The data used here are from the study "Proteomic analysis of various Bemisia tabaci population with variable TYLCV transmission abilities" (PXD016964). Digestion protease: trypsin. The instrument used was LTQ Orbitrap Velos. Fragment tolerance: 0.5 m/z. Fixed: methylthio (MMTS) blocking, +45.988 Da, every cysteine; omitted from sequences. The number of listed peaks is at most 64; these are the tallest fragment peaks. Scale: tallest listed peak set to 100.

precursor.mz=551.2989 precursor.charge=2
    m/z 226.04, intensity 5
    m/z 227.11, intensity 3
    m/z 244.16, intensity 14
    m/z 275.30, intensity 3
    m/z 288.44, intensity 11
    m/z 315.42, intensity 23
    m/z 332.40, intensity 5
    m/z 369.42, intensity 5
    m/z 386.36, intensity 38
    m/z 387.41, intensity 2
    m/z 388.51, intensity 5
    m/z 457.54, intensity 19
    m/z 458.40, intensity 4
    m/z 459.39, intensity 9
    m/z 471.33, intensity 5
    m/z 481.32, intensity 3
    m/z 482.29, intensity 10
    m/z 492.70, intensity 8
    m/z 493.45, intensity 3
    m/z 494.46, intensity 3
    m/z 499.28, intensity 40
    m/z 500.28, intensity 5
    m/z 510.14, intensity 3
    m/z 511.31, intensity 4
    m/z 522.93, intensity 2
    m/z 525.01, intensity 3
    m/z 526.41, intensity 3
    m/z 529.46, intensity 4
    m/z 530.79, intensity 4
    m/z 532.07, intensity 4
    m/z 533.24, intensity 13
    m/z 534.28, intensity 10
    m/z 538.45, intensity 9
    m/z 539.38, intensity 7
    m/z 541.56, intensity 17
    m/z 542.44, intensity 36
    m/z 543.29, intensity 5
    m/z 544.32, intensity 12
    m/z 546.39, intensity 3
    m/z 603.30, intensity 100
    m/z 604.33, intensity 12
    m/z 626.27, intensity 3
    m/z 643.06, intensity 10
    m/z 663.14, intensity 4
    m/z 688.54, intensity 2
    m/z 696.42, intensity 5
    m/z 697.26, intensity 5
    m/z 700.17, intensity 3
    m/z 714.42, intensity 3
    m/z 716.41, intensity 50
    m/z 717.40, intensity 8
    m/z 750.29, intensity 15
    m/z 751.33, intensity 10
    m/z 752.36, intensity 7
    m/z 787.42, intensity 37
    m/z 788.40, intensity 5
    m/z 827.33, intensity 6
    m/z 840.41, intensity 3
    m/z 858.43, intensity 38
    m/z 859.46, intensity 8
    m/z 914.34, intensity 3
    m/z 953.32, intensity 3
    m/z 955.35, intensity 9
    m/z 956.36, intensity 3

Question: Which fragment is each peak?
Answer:
* 603.30 = y6
* 716.41 = y7
* 499.28 = b5
* 386.36 = b4
* 858.43 = y9
* 787.42 = y8
* 542.44 = precursor-H2O++
* 244.16 = b2
* 604.33 = y6 isotope
* 643.06 = b7
* 482.29 = b5-NH3
* 955.35 = b10
* 459.39 = y4
* 859.46 = y9 isotope
* 717.40 = y7 isotope
* 827.33 = b9
* 226.04 = b2-H2O
* 788.40 = y8 isotope
* 500.28 = b5 isotope
* 697.26 = b8-NH3
* 696.42 = b8-H2O
* 481.32 = b5-H2O
* 714.42 = b8
* 626.27 = b7-NH3
* 840.41 = y9-H2O
* 546.39 = y5
* 275.30 = y2
* 956.36 = b10 isotope
* 387.41 = b4 isotope

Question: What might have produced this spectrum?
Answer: NEAAIGSALQK, probability 0.99

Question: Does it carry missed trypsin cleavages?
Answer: No missed sites.

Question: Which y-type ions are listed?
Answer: y2, y4, y5, y6, y7, y8 and y9.

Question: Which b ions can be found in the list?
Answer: b2, b4, b5, b7, b8, b9 and b10.

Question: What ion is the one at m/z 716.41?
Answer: m/z 716.41 = y7; the last 7 residues (IGSALQK), charge 1+.